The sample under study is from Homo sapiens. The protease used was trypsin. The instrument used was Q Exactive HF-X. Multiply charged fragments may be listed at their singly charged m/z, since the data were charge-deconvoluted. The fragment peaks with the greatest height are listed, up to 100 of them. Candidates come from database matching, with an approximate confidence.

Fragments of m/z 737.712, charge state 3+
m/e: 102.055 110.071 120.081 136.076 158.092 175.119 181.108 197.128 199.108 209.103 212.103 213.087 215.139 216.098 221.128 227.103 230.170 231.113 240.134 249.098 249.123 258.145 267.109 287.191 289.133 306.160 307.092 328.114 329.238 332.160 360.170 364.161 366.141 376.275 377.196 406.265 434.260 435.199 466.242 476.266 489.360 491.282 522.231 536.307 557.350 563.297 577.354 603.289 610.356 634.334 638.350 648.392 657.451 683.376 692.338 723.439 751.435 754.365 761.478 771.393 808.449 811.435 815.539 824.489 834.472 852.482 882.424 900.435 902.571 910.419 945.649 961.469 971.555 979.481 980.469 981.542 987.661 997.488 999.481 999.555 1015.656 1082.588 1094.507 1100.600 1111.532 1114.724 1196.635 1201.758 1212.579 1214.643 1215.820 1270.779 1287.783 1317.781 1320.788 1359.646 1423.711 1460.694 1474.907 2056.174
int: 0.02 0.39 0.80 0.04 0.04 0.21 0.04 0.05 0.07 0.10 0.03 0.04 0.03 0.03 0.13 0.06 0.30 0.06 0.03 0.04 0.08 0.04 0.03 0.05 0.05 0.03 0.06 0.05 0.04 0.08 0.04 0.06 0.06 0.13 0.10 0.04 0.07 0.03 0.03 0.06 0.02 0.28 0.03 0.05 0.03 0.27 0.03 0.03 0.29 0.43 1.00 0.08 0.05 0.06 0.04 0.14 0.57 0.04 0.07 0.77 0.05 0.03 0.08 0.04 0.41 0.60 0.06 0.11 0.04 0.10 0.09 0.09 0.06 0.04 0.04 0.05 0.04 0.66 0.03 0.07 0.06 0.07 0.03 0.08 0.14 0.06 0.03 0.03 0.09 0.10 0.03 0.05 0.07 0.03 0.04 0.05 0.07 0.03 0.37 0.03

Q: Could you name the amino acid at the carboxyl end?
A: It is arginine (R).

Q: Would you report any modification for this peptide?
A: Yes, modified as follows: a TMT 6/10/11-plex tag on the N-terminus.

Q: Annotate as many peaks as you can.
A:
- 175.119: y1
- 306.160: y2
- 377.196: y3
- 476.266: y4
- 563.297: y5
- 634.334: y6
- 771.393: y7
- 900.435: y8
- 997.488: y9
- 1111.532: y10
- 1212.579: y11
- 1359.646: y12
- 1460.694: y13
- 287.191: b1
- 434.260: b2
- 491.282: b3
- 638.350: b4
- 751.435: b5
- 852.482: b6
- 999.555: b7
- 1100.600: b8
- 1214.643: b9
- 158.092: y1-NH3
- 289.133: y2-NH3
- 360.170: y3-NH3
- 754.365: y7-NH3
- 882.424: y8-H2O
- 979.481: y9-H2O
- 980.469: y9-NH3
- 1094.507: y10-NH3
- 834.472: b6-H2O
- 981.542: b7-H2O
- 1082.588: b8-H2O
- 1196.635: b9-H2O
- 1423.711: b11-NH3
- 406.265: a2
- 610.356: a4
- 723.439: a5
- 824.489: a6
- 971.555: a7
- 181.108: internal HA-CO
- 197.128: internal IT-H2O
- 199.108: internal PE-CO
- 209.103: internal HA
- 212.103: internal NP
- 215.139: internal IT
- 216.098: internal TN
- 221.128: internal TF-CO
- 227.103: internal PE
- 231.113: internal TF-H2O
- 240.134: internal ASV-H2O
- 249.098: internal EH-H2O
- 249.123: internal TF
- 258.145: internal ASV
- 267.109: internal EH
- 364.161: internal PEH
- 435.199: internal PEHA
- 522.231: internal PEHAS
- 102.055: immonium E
- 110.071: immonium H
- 120.081: immonium F
- 230.170: intact tag

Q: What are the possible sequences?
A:
1. (+229.16)-GFGFITFTNPEHASVAMR (99%)

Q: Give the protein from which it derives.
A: RNA-binding protein 3 (RBM3, P98179), residues 48 to 65.